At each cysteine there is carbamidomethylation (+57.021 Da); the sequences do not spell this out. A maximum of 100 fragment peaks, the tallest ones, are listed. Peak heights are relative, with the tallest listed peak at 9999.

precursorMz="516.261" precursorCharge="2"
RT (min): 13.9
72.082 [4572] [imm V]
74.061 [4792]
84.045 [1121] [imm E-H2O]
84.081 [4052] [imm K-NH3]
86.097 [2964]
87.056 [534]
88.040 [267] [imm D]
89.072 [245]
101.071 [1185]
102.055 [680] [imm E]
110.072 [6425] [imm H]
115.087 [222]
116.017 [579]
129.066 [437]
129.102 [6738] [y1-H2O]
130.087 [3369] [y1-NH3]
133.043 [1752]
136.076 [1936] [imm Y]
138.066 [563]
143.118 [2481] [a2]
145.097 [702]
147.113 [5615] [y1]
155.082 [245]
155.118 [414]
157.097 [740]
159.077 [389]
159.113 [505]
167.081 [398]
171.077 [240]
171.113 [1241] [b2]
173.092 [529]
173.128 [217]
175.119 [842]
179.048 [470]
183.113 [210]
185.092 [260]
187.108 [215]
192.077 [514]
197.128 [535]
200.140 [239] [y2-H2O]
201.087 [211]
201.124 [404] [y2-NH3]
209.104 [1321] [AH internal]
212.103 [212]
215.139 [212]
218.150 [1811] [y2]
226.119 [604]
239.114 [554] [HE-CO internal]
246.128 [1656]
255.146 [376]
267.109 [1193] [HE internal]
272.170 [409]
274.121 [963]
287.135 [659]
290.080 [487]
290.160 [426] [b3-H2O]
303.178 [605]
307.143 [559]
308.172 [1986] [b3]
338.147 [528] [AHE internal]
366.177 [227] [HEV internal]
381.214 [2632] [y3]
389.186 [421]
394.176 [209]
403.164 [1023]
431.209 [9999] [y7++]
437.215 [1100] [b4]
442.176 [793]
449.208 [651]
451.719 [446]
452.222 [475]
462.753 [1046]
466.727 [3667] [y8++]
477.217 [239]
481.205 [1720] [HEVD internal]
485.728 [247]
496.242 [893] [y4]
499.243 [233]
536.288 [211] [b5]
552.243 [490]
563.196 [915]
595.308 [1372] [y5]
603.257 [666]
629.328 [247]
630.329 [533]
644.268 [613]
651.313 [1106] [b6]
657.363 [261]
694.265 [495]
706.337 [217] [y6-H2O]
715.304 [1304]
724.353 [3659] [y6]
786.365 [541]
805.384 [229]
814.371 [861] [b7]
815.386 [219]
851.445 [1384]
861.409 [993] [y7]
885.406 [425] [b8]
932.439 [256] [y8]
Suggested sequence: VAHEVDYAK (99%)
Monoisotopic mass: 1030.5084 Da
Intensity explained: 65%
Bonds covered: 8 of 8
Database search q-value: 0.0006
Protein: 60S ribosomal protein L7a (GL50803_0017244, A8BLL7)
Location: 199-207
Protein's organism: Giardia intestinalis
Cleavage: one end was not made by the enzyme

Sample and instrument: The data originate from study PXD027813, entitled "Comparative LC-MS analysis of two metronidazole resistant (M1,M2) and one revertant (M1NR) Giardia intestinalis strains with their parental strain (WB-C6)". The specimen is from Giardia lamblia ATCC 50803. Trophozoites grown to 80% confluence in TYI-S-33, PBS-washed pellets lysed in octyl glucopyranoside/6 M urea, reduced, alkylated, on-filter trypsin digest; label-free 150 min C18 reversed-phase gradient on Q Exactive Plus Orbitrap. Conditions of this sample: material: trophozoite cells; medium: TYI-S-33; strain: WB-C6; genotype: parental, metronidazole sensitive. The proteins were cleaved with trypsin. Acquired on Q Exactive Plus with HCD.